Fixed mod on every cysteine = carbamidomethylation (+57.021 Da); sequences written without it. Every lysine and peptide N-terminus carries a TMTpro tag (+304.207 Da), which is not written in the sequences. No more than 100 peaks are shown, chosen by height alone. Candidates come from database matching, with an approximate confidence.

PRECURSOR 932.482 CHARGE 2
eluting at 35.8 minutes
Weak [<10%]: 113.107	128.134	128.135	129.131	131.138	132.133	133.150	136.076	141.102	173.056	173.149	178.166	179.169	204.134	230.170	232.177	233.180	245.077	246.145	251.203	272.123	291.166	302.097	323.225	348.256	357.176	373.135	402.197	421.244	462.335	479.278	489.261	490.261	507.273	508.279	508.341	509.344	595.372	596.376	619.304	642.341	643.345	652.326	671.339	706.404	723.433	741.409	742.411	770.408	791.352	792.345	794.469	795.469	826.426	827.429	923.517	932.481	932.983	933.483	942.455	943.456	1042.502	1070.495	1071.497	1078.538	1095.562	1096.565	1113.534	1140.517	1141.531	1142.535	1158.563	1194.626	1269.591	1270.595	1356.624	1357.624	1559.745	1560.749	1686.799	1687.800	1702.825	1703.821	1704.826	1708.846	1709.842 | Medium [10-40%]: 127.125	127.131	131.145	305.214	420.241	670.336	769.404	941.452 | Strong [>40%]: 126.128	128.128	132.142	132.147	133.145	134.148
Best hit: unidentified
Neutral mass: 1862.949 Da

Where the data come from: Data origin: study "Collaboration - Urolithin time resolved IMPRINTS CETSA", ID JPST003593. Organism: Homo sapiens. The sample: strain: HEK293; material: cells; fraction: 2. The peptides result from digestion with trypsin. Spectra from Q Exactive, fragmentation method HCD.